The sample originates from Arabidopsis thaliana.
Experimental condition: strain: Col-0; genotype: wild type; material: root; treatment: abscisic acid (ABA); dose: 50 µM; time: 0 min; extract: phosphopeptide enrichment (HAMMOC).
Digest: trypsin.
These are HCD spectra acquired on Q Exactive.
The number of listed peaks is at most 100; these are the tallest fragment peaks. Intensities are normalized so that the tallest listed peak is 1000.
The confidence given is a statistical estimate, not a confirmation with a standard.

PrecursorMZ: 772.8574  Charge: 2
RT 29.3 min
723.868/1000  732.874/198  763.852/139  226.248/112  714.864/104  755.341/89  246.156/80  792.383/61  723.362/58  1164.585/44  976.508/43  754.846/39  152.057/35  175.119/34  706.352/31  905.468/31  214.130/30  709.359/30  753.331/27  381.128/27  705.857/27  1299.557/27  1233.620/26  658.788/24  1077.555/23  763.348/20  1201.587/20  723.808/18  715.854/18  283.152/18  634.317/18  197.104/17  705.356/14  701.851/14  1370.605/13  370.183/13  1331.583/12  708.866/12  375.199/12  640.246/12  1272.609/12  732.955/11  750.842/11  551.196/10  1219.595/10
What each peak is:
  175.119 y1+
  197.104 b2-NH3+
  214.130 b2+
  246.156 y2+
  283.152 b3-H3PO4+
  370.183 b4-H3PO4+
  375.199 y3+
  381.128 b3+
  551.196 b5-H2O+
  634.317 y6+
  640.246 b6+
  705.356 y7+
  723.868 p-H3PO4++
  753.331 b7+
  763.852 p-H2O++
  792.383 y8+
  905.468 y9+
  976.508 y10+
  1077.555 y11+
  1164.585 y12+
  1201.587 b13-H3PO4+
  1272.609 b14-H3PO4+
  1299.557 b13+
  1331.583 y13+
  1370.605 b14+
Best match: GRS(ph)STALSASTAEAR
Assignment confidence: almost certain
Formula: C57H102N21O27P
Monoisotopic mass: 1543.6992 Da
Error: +0.7 ppm
Measured neutral mass: 1543.700 Da
Order not shown by the fragments: G1-R2, S10-A12